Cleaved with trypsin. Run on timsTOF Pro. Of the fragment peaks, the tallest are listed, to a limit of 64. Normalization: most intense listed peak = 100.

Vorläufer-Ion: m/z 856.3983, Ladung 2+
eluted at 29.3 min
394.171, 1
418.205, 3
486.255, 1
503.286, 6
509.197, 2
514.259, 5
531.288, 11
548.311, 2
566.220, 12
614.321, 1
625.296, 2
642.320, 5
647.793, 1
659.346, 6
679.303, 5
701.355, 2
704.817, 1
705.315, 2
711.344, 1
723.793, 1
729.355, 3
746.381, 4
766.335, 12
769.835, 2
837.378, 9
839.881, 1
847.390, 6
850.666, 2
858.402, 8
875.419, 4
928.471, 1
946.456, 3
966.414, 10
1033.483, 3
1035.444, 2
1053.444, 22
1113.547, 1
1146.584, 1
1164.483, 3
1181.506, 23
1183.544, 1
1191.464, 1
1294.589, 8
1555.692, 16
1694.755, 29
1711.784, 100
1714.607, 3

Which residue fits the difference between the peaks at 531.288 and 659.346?
Difference 128.058, in line with glutamine (Q) (residue mass 128.059).

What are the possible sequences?
1. GVFNLQSEASLGDSC(+57.02)K: 99%

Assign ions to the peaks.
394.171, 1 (y3)
418.205, 3 (b4)
486.255, 1 (n/a)
503.286, 6 (n/a)
509.197, 2 (y4)
514.259, 5 (b5-NH3)
531.288, 11 (b5)
548.311, 2 (n/a)
566.220, 12 (y5)
614.321, 1 (n/a)
625.296, 2 (n/a)
642.320, 5 (b6-NH3)
647.793, 1 (y12²⁺)
659.346, 6 (b6)
679.303, 5 (y6)
701.355, 2 (n/a)
704.817, 1 (y13²⁺)
705.315, 2 (y13²⁺ M+1)
711.344, 1 (n/a)
723.793, 1 (n/a)
729.355, 3 (b7-NH3)
746.381, 4 (b7)
766.335, 12 (y7)
769.835, 2 (y14-NH3²⁺)
837.378, 9 (y8)
839.881, 1 (n/a)
847.390, 6 (precursor-H2O²⁺)
850.666, 2 (n/a)
858.402, 8 (n/a)
875.419, 4 (b8)
928.471, 1 (n/a)
946.456, 3 (b9)
966.414, 10 (y9)
1033.483, 3 (b10)
1035.444, 2 (y10-H2O)
1053.444, 22 (y10)
1113.547, 1 (n/a)
1146.584, 1 (n/a)
1164.483, 3 (y11-NH3)
1181.506, 23 (y11)
1183.544, 1 (n/a)
1191.464, 1 (n/a)
1294.589, 8 (y12)
1555.692, 16 (y14)
1694.755, 29 (n/a)
1711.784, 100 (precursor)
1714.607, 3 (n/a)

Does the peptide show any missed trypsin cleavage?
No site was missed.